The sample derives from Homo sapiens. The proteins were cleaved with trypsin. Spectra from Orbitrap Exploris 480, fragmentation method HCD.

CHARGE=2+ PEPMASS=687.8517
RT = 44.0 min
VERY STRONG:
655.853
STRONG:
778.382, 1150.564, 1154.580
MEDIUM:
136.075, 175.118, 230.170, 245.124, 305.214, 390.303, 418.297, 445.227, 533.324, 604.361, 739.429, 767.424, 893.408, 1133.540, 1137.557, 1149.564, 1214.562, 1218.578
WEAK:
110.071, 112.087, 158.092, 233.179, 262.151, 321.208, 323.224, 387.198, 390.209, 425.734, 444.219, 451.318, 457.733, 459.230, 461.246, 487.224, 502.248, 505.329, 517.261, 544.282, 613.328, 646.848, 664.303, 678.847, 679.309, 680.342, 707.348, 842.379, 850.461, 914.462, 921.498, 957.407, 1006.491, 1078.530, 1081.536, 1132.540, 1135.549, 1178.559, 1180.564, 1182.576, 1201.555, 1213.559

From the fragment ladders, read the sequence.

Precursor: m/z 687.8517; charge: 2+; neutral mass: 1373.689 Da.

y series from the C-terminal end, starting value H2O + H+ (19.018):
y1 175.118: +156.100 = R
y2 262.151: +87.033 = S
y3 390.209: +128.058 = Q
y4 461.246: +71.037 = A
y? 842.379: +381.133 = a stretch of undetermined residues
y? 957.407: +115.028 = D
Between the last y ion and the whole peptide (MH+): 417.29 = L/I with the terminal +304.21

b series from the N-terminal end, starting value H+ (1.007):
b1 418.297: +417.290 = L/I with the terminal +304.21
b2 533.324: +115.027 = D
b3 604.361: +71.037 = A
b4 767.424: +163.063 = Y
b5 914.462: +147.038 = M(+15.99)

[TMTpro]-IDAYM[Oxidation]AQSR, calculated mass 1373.693 Da, is the peptide that was matched. The ladders do not distinguish L from I.

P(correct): 0.99
Fragment annotation: immonium R-NH3 112.087, immonium Y 136.075, y1-NH3 158.092, y1 175.118, y2-NH3 245.124, y2 262.151, cleaved tag 305.214, y3 390.209, a1 390.303, b1 418.297, y4-NH3 444.219, y4 461.246, a2 505.329, b2 533.324, y5-CH4SO 544.282, b3 604.361, prec-CH4SO(2+) 655.853, prec-H2O(2+) 678.847, y6-CH4SO 707.348, a4 739.429, b4 767.424, y7-CH4SO 778.382, y7 842.379, b5-CH4SO 850.461, y8-CH4SO 893.408, b5 914.462, b6-CH4SO 921.498, y8 957.407, b8-H2O 1182.576